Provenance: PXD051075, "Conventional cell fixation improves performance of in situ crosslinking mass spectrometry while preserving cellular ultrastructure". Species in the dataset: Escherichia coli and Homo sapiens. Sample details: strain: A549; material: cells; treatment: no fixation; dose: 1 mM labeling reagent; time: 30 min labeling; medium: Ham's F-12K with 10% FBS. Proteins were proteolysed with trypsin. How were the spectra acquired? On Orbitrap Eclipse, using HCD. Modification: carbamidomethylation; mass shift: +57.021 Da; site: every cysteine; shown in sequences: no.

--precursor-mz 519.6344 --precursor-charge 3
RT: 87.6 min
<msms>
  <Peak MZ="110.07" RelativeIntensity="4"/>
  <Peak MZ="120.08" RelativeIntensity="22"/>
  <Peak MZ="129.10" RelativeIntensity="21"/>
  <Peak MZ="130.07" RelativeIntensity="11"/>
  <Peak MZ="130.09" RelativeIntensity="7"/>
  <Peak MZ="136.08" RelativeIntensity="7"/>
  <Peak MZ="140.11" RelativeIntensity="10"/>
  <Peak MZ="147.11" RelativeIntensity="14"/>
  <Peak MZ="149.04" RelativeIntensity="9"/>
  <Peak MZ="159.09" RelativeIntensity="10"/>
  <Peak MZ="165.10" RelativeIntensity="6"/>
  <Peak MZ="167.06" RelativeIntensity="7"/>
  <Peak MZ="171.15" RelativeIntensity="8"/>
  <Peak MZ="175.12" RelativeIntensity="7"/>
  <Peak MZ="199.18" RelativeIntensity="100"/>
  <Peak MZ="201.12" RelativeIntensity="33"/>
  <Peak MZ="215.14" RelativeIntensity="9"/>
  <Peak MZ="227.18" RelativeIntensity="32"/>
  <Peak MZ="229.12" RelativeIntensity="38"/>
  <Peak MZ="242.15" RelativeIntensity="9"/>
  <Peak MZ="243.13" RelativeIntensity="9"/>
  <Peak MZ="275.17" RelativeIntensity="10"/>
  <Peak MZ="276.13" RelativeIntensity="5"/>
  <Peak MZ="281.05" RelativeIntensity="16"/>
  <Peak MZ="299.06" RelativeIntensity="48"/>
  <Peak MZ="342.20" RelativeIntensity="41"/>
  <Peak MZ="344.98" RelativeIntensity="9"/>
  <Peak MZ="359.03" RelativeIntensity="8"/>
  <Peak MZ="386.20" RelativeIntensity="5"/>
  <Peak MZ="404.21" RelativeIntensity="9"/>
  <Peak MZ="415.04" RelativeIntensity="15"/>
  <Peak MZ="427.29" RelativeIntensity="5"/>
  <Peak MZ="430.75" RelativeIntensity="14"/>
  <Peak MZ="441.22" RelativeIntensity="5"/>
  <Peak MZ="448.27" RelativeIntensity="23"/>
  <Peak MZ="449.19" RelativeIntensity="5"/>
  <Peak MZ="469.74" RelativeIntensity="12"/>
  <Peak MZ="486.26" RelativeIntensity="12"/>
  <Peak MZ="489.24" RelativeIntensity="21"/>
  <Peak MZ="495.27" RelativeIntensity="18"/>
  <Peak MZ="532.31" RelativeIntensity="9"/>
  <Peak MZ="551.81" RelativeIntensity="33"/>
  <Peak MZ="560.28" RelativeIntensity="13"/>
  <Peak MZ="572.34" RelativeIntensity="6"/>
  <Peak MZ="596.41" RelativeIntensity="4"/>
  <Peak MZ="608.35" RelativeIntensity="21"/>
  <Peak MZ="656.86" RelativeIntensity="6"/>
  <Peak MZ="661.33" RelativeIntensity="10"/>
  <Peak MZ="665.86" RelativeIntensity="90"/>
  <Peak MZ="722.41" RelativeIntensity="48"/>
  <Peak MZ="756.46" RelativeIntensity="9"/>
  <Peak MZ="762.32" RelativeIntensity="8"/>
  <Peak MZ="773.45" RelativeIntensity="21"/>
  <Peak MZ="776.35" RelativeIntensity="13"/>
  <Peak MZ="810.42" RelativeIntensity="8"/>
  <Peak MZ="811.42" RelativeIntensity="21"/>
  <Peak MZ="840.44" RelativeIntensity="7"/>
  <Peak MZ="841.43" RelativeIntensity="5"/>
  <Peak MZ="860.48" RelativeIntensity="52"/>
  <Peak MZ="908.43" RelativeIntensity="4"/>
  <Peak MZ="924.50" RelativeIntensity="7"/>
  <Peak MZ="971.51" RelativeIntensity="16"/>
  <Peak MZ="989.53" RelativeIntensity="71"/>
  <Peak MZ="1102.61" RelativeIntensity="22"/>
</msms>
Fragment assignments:
147.11	y1+
275.17	y3+
404.21	y4+
532.31	y5+
773.45	y7+
860.48	y8+
430.75	y8++
989.53	y9+
495.27	y9++
1102.61	y10+
551.81	y10++
608.35	y11++
665.86	y12++
722.41	y13++
227.18	b2+
342.20	b3+
129.10	y1-H2O+
130.09	y1-NH3+
201.12	y2-NH3+
386.20	y4-H2O+
971.51	y9-H2O+
486.26	y9-H2O++
656.86	y12-H2O++
199.18	a2+
215.14	internal IE-CO
229.12	internal LD
242.15	internal GK[Propionyl]
243.13	internal IE
Likeliest peptide: ILDLIESGK[Propionyl]KEGAK
Chance of being right: 0.85
Monoisotopic mass: 1555.8821 Da
Share of listed intensity explained: 66%
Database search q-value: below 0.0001
Protein: Aldehyde dehydrogenase 1A1 (ALDH1A1, P00352)
Precursor neutral mass: 1555.881 Da